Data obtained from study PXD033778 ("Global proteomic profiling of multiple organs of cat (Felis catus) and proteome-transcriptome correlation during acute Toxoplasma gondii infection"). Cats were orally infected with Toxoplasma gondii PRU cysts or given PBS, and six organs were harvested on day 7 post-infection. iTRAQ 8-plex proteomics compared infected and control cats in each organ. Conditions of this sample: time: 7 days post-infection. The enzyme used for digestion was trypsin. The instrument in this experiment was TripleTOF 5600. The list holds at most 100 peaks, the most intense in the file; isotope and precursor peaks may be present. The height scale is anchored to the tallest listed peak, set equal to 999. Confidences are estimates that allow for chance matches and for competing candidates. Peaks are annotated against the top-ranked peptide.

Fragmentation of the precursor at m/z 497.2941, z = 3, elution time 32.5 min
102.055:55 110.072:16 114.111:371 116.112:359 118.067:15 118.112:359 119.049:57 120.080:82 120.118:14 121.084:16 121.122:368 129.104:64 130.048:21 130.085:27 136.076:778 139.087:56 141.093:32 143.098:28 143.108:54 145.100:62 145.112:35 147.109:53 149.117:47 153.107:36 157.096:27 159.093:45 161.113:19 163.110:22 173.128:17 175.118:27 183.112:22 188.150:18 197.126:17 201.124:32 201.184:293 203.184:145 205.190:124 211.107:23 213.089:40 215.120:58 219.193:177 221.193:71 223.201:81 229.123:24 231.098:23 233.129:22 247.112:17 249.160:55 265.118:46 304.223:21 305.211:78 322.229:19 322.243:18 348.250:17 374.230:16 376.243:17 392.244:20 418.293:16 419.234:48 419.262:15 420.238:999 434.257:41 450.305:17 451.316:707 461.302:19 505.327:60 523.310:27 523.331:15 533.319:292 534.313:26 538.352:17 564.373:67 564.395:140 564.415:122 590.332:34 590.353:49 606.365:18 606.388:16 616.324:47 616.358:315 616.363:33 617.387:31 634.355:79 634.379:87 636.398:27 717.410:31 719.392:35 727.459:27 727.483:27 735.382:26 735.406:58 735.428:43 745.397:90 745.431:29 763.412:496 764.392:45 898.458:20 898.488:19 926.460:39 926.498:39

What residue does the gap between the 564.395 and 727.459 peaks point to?
A difference of 163.064 is observed; it matches tyrosine (Y), residue mass 163.063.

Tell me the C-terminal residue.
Lysine, K.

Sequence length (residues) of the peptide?
A total of 7 residues.

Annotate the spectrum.
m/z 102.055: imm. E
m/z 114.111: tag reporter
m/z 116.112: tag reporter
m/z 118.112: tag reporter
m/z 120.118: tag reporter
m/z 121.122: tag reporter
m/z 136.076: imm. Y
m/z 231.098: TE internal
m/z 305.211: whole tag
m/z 392.244: a1
m/z 420.238: b1
m/z 451.316: y1
m/z 505.327: a2
m/z 533.319: b2
m/z 564.395: y2
m/z 606.365: a3
m/z 616.363: b3-H2O
m/z 634.379: b3
m/z 727.459: y3
m/z 745.397: b4-H2O
m/z 745.431: p^2
m/z 763.412: b4
m/z 926.460: b5

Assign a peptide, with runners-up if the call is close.
#1 [iTRAQ8plex]-DLTEYLK[iTRAQ8plex]: 95%

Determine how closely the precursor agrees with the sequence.
Theoretical m/z 497.2956; mass error -3.0 ppm.